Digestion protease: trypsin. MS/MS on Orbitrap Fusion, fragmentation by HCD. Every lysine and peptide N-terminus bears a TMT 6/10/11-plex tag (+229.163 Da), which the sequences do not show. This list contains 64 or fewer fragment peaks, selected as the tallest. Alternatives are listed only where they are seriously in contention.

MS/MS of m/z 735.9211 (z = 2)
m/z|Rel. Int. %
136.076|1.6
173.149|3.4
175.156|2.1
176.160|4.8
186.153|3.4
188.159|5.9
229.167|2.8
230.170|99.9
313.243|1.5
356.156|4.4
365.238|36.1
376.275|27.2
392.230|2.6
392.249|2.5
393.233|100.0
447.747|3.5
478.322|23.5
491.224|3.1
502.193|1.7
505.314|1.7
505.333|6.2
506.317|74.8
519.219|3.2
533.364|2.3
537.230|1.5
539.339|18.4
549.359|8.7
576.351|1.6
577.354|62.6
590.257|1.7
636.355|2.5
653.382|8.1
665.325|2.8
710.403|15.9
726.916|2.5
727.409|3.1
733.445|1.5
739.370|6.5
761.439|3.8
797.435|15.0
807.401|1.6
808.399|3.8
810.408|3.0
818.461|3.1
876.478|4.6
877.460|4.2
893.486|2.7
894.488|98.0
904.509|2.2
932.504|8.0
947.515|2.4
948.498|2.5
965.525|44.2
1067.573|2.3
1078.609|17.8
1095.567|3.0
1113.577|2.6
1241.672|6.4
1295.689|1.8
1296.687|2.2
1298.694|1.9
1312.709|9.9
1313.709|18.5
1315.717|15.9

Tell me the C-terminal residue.
Lysine (K)

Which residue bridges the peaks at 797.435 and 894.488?
Difference 97.053, in line with proline (P) (residue mass 97.053).

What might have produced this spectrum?
1. YIAPSGNYK 99%

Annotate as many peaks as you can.
imm Y at 136.076; tag ion at 230.170; int PSGN at 356.156; a1 at 365.238; y1 at 376.275; b1 at 393.233; y6++ at 447.747; a2 at 478.322; b2 at 506.317; int PSGNY at 519.219; y2 at 539.339; a3 at 549.359; b3 at 577.354; y3-NH3 at 636.355; y3 at 653.382; y4 at 710.403; precursor-H2O++ at 726.916; precursor-NH3++ at 727.409; a5 at 733.445; b5 at 761.439; y5 at 797.435; b6 at 818.461; y6-H2O at 876.478; y6-NH3 at 877.460; y6 at 894.488; a7 at 904.509; b7 at 932.504; y7-H2O at 947.515; y7-NH3 at 948.498; y7 at 965.525; a8 at 1067.573; y8 at 1078.609; b8 at 1095.567

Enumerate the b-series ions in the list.
b1, b2, b3, b5, b6, b7 and b8.